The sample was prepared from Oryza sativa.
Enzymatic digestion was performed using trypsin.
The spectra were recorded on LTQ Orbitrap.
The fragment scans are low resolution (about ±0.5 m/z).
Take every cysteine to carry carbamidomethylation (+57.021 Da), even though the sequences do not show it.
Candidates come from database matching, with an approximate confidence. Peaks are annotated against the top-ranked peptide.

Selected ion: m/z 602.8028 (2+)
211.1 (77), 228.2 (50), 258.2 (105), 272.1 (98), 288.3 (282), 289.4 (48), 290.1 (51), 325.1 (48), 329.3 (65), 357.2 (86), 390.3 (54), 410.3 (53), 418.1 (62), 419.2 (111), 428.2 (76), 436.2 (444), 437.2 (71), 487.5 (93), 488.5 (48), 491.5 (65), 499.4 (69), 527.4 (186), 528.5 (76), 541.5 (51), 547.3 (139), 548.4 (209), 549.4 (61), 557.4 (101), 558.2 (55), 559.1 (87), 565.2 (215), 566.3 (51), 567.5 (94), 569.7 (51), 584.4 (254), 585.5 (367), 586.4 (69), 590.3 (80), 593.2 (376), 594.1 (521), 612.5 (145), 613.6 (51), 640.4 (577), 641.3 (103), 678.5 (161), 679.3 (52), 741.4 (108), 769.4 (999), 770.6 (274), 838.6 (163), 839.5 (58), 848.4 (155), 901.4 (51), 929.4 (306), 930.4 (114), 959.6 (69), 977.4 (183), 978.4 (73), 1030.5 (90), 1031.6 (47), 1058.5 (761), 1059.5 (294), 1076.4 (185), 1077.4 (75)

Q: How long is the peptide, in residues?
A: Its length is 10 residues.

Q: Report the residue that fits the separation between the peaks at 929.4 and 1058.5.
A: The separation is 129.1, consistent with glutamate (E) at residue mass 129.0.

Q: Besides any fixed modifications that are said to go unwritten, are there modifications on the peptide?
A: No, none.

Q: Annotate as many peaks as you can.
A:
- 436.2: y(3) +CEK
- 565.2: y(4) +E
- 848.4: y(7) +GLL
- 977.4: y(8) +E
- 567.5: y(9)^2 +R
- 228.2: b(2) +AR
- 357.2: b(3) +E
- 527.4: b(5) +GL
- 640.4: b(6) +L
- 769.4: b(7) +E
- 929.4: b(8) +C
- 1058.5: b(9) +E
- 258.2: y(2)-18
- 418.1: y(3)-18
- 419.2: y(3)-17
- 547.3: y(4)-18
- 959.6: y(8)-18
- 211.1: b(2)-17
- 329.3: a(3)
- 741.4: a(7)
- 901.4: a(8)
- 1030.5: a(9)
- 594.1: prec-18^2
- 437.2: y(3) iso1
- 528.5: b(5) iso1
- 566.3: y(4) iso1
- 641.3: b(6) iso1
- 770.6: b(7) iso1
- 930.4: b(8) iso1
- 978.4: y(8) iso1
- 1059.5: b(9) iso1

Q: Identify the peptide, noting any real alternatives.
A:
* AREGLLECEK (firm, 99%)

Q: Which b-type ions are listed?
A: b2, b3, b5, b6, b7, b8 and b9.

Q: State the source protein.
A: Glutamate synthase 1 [NADH], chloroplastic (Os01g0681900, Q0JKD0), residues 351 to 360 (other genes whose proteins hold it: 2).